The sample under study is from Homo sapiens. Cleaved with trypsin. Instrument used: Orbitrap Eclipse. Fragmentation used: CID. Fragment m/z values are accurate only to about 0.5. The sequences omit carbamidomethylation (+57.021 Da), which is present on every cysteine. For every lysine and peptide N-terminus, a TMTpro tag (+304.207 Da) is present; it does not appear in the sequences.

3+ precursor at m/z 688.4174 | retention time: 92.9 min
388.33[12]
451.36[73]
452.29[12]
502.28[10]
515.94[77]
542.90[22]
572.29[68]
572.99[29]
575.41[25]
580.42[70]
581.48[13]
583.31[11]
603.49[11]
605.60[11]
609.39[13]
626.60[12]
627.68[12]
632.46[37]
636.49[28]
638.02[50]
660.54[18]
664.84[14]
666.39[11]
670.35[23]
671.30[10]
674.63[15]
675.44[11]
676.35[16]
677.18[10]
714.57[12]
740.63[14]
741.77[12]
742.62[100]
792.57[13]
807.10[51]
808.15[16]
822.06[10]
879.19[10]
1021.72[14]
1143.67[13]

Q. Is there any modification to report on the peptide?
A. No, nothing to report.

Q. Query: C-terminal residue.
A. Lysine, i.e. K.

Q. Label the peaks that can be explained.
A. 451.36: y1 +K; 580.42: y2 +E; 792.57: y4 +VL; 666.39: y9^2+; 603.49: b3 +GQL; 515.94: b7^2+; 1143.67: b8 +L; 572.29: b8^2+; 636.49: b9^2+ +Q; 742.62: b11^2+ +VL; 807.10: b12^2+ +E; 575.41: a3; 452.29: y1 13C; 581.48: y2 13C

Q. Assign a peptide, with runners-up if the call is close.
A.
#1 GQLEANLLQVLEK, 99%

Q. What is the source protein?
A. Keratin, type II cytoskeletal 80 (KRT80, Q6KB66), residues 151 to 163.